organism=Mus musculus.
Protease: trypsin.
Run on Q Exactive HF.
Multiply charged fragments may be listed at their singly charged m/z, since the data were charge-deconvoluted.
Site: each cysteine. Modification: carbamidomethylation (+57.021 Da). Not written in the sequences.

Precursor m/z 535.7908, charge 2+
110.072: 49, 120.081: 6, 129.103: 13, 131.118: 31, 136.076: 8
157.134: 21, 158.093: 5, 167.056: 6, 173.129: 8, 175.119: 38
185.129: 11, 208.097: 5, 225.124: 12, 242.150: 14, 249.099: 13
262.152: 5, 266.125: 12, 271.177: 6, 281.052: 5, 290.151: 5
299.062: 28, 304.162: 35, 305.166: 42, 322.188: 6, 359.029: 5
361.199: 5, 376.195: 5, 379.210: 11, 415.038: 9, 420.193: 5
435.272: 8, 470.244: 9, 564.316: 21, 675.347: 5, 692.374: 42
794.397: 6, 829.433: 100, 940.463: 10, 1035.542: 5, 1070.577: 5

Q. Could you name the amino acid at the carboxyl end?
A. Arginine (R).

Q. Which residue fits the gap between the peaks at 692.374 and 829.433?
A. The gap equals 137.059 and corresponds to histidine (H), which has a residue mass of 137.059.

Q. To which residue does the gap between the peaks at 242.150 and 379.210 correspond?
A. The residue matching the gap of 137.060 is histidine (H), residue mass 137.059.

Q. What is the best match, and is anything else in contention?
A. LQHQELFR
Reliability: 0.99

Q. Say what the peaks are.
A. imm. H at 110.072, imm. F at 120.081, y1-NH3 at 158.093, y1 at 175.119, b2-NH3 at 225.124, b2 at 242.150, int(QH) at 266.125, y2 at 322.188, b3-H2O at 361.199, b3 at 379.210, y3 at 435.272, y7-H2O^2 at 470.244, y4 at 564.316, y5-NH3 at 675.347, y5 at 692.374, y6 at 829.433, y7-NH3 at 940.463, precursor at 1070.577

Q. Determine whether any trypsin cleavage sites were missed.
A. Count: 0.

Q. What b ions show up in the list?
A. b2 and b3.

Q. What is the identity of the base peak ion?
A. Assignment for m/z 829.433: y6, i.e. the last 6 residues (HQELFR), charge 1+.